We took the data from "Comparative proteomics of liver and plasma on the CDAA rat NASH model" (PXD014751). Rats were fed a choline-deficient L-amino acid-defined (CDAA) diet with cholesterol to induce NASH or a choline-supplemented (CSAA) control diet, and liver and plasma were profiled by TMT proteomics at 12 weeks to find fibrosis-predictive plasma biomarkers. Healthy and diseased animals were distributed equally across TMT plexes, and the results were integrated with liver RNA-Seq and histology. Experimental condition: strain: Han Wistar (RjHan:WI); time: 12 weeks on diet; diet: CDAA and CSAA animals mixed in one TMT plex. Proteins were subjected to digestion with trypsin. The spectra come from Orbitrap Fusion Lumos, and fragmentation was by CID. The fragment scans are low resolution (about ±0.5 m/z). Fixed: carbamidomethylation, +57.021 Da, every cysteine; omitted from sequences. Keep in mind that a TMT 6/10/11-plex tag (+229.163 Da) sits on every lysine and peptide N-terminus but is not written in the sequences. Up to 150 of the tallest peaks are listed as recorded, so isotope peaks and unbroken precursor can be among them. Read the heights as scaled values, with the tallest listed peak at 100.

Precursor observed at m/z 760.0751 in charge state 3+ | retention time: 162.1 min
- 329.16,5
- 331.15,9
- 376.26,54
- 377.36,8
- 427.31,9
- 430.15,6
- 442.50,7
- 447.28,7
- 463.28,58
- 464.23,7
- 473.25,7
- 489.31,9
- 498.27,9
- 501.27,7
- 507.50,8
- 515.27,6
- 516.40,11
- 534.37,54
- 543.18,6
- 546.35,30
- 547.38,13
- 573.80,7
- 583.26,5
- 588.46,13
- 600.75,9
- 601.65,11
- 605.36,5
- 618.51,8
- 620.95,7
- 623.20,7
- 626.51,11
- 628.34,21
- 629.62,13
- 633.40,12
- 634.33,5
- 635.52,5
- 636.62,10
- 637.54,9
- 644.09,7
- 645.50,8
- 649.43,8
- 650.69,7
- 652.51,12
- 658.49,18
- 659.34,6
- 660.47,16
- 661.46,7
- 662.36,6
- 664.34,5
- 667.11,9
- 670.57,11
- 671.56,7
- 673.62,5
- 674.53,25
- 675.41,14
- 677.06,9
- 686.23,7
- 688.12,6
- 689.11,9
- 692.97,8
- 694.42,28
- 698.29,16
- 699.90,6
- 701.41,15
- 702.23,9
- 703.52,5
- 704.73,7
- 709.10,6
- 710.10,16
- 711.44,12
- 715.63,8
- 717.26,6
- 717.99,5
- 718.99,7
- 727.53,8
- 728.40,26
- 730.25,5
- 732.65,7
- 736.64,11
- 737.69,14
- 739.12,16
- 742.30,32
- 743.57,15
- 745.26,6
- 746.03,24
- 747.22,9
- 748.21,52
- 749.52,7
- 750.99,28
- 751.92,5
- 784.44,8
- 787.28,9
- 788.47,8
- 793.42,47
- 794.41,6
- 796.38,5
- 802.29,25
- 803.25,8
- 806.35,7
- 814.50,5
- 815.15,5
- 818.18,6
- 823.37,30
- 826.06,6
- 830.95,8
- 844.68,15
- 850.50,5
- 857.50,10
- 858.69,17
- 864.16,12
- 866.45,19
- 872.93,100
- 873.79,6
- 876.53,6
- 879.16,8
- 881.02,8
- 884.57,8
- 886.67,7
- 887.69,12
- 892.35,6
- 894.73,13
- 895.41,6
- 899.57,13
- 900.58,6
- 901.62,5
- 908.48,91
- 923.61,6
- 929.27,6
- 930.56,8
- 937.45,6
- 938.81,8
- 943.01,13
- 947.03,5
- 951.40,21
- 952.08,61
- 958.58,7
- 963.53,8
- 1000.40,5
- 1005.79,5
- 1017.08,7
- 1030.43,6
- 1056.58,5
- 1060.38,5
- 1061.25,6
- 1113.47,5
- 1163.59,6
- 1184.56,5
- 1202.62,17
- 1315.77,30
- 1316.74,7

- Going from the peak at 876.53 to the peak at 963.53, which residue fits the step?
  Here the gap is 87.00, a match for serine (S) with its residue mass of 87.03.

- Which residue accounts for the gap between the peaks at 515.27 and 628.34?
  The match is leucine or isoleucine (L/I): gap 113.07, residue mass 113.08.

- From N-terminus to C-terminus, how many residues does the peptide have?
  The peptide has 17 residues.

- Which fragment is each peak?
  329.16 b1
376.26 y1
377.36 y1 M+1
463.28 y2
464.23 y2 M+1
515.27 b3
534.37 y3
628.34 b4
633.40 y4
634.33 y4 M+1
649.43 b10-18(2+)
658.49 b10(2+)
823.37 b13(2+)
872.93 b14(2+)
876.53 y6
899.57 b15-18(2+)
908.48 b15(2+)
930.56 a7
943.01 b16-18(2+)
952.08 b16(2+)
958.58 b7
963.53 y7
1202.62 b9
1315.77 b10
1316.74 b10 M+1

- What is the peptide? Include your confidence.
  {"VSVLSENDELSQDVASK": 0.99}

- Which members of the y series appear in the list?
  y1, y2, y3, y4, y6 and y7.